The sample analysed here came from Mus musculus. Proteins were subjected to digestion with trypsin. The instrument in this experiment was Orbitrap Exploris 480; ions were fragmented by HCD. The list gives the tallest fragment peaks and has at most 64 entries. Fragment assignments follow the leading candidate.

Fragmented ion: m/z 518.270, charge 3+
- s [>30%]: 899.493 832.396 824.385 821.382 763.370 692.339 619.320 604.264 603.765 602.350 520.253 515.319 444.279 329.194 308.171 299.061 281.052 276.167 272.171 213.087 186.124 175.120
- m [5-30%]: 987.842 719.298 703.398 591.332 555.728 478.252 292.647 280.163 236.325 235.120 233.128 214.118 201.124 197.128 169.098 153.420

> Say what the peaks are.
b3 at 308.171, y4 at 444.279, y5 at 515.319, b5 at 520.253, y6 at 602.350, b6 at 619.320, y7 at 703.398, b8 at 763.370, b9-18 at 832.396

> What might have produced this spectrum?
LGHPDVSGSTSAPSLK - 99%

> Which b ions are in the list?
b3, b5, b6 and b8.

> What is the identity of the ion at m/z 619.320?
The ion b6 gives the peak at m/z 619.320; it corresponds to the first 6 residues (LGHPDV), charge 1+.

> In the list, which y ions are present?
y4, y5, y6 and y7.

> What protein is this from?
WASH complex subunit 2 (Washc2, Q6PGL7), residues 404 to 419.